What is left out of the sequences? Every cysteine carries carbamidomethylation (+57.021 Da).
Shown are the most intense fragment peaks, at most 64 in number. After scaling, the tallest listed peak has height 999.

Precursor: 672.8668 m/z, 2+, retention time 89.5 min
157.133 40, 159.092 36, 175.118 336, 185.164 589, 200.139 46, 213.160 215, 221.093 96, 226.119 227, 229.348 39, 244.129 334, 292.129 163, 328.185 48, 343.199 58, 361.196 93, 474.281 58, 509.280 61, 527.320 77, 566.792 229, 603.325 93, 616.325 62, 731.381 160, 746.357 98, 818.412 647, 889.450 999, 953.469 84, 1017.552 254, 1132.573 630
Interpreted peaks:
175.118,y_1
361.196,y_2
474.281,y_3
603.325,y_4
731.381,y_5
818.412,y_6
889.450,y_7
1017.552,y_8
509.280,y_8(2+)
1132.573,y_9
566.792,y_9(2+)
616.325,y_10(2+)
213.160,b_2
328.185,b_3
527.320,b_5
185.164,a_2
200.139,internal-KA
244.129,internal-DK
343.199,internal-VDK
159.092,imm(W)
Proposed peptides:
* IVDKASQELWR [almost certain]
PTMs: none
Formula: C60H97N17O18
Monoisotopic mass: 1343.7197 Da
Explained intensity: 87%
Cleavages seen: 10 of 10
Precursor neutral mass: 1343.719 Da
Order not fixed by the main ion series: none

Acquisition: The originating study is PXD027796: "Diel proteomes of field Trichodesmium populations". The sample: organism: Trichodesmium; material: colonies of mixed morphology; setting: open ocean surface, subtropical Atlantic; extract: SDS protein extract, tryptic digest. The peptides result from digestion with trypsin. Instrument for these spectra: Q Exactive HF.